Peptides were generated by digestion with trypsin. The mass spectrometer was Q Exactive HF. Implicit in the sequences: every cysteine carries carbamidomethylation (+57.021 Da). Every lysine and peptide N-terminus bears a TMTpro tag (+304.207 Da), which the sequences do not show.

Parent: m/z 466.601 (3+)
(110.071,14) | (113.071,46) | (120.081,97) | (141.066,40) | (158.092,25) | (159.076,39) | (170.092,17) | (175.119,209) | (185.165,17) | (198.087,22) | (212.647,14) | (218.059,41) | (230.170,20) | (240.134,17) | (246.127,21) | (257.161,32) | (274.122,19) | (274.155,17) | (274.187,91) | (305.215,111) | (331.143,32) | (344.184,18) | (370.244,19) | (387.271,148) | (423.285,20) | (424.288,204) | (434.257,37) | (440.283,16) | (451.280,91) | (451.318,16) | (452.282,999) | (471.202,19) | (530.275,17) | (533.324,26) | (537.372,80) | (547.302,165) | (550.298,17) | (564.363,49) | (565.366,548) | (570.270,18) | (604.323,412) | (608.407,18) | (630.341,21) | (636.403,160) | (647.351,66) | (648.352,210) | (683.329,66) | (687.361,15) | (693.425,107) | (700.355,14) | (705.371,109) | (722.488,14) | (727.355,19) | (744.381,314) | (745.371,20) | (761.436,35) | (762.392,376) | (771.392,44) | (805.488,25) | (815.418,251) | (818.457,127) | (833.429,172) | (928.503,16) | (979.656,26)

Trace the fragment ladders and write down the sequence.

The precursor appears at m/z 466.601 with charge 3+; its neutral mass is 1396.781 Da.

Reading from the C-terminal end, the y series starts at water plus a proton (19.018):
y1 175.119: +156.101 = R
y2 274.187: +99.068 = V
y3 387.271: +113.084 = L/I
y4 547.302: +160.031 = C(+57.02)
y5 604.323: +57.021 = G
y6 705.371: +101.048 = T
y7 762.392: +57.021 = G
y8 833.429: +71.037 = A
Intact peptide (MH+) less the final y ion: 564.36 = tentatively F + L/I, after taking off the terminal +304.21, order unknown

b series from the N-terminal end, starting value H+ (1.007):
b1 452.282: +451.275 = F with the terminal +304.21
b2 565.366: +113.084 = L/I
b3 636.403: +71.037 = A
b4 693.425: +57.022 = G

So the match is FIAGTGCLVR, and its mass works out to 1396.782 Da. Telling L from I takes more than these masses.

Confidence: 99%
Explained peaks:
| m/z | ion |
|---|---|
| 452.282 | b(1)+ |
| 565.366 | b(2)+ |
| 604.323 | y(5)+ |
| 762.392 | y(7)+ |
| 744.381 | y(7)-H2O+ |
| 815.418 | y(8)-H2O+ |
| 175.119 | y(1)+ |
| 424.288 | a(1)+ |
| 833.429 | y(8)+ |
| 547.302 | y(4)+ |
| 636.403 | b(3)+ |
| 387.271 | y(3)+ |
| 305.215 | tag ion |
| 705.371 | y(6)+ |
| 693.425 | b(4)+ |
| 120.081 | imm F |
| 274.187 | y(2)+ |
| 537.372 | a(2)+ |
| 218.059 | int(GC) |
| 141.066 | int(GT-H2O) |
| 159.076 | int(GT) |
| 257.161 | y(2)-NH3+ |
| 331.143 | int(GCL) |
| 158.092 | y(1)-NH3+ |
| 246.127 | int(CL-CO) |
| 745.371 | y(7)-NH3+ |
| 370.244 | y(3)-NH3+ |
| 274.122 | int(CL) |
| 344.184 | y(6)-H2O++ |
| 608.407 | a(3)+ |
| 274.155 | y(4)++ |
| 530.275 | y(4)-NH3+ |
| 928.503 | y(9)-H2O+ |
| 687.361 | y(6)-H2O+ |